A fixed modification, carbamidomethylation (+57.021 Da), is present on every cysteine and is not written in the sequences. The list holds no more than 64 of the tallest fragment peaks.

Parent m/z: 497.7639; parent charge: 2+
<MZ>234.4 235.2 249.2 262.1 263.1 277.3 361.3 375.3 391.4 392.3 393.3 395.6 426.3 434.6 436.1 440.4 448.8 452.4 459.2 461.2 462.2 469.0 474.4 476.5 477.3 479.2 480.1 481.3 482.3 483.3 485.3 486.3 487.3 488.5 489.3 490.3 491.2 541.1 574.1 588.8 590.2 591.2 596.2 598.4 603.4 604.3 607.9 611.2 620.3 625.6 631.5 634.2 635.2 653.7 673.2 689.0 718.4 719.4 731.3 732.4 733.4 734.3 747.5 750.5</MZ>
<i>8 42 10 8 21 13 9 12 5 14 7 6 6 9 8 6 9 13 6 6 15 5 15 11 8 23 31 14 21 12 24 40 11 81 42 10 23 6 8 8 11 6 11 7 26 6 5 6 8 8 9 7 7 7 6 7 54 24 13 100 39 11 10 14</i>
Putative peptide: LYDDLLSR
Assignment confidence: 0.50
Close rivals: IYDDLISR (0.50)
Precursor neutral mass: 993.513 Da
Annotation, taking the likeliest candidate: 249.2 [a(2)], 262.1 [y(2)], 277.3 [b(2)], 375.3 [y(3)], 392.3 [b(3)], 488.5 [y(4)], 603.4 [y(5)], 604.3 [y(5) isotope], 620.3 [b(5)], 718.4 [y(6)], 719.4 [y(6) isotope]

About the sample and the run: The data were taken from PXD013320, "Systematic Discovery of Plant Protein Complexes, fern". The sample was sourced from Ceratopteris richardii. Digestion enzyme: trypsin. For these measurements the instrument was Orbitrap Fusion. Fragment m/z values are accurate only to about 0.5.